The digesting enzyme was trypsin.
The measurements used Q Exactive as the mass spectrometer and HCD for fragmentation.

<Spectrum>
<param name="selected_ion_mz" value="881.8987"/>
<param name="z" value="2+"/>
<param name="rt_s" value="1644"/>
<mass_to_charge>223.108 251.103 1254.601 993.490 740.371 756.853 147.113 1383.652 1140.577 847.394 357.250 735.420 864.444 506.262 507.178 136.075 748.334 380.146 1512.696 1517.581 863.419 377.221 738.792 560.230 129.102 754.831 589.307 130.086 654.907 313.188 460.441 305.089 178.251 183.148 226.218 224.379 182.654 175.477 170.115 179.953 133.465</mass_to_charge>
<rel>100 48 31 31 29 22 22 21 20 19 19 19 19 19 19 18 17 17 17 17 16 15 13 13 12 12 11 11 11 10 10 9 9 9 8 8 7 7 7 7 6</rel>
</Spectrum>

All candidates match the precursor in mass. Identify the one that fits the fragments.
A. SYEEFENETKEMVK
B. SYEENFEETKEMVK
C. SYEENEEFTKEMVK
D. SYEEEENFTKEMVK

B = SYEENFEETKEMVK. b and y ions with a match: 12 for A, 14 for B, 12 for C and 11 for D.

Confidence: very strong, 99%
Fragment ions: 129.102 (y1-H2O), 130.086 (y1-NH3), 136.075 (immonium Y), 147.113 (y1), 223.108 (a2), 251.103 (b2), 377.221 (y3), 380.146 (b3), 506.262 (y4), 735.420 (y6), 748.334 (y12-NH3 2+), 756.853 (y12 2+), 864.444 (y7), 993.490 (y8), 1140.577 (y9), 1254.601 (y10), 1383.652 (y11), 1512.696 (y12), 1517.581 (b12)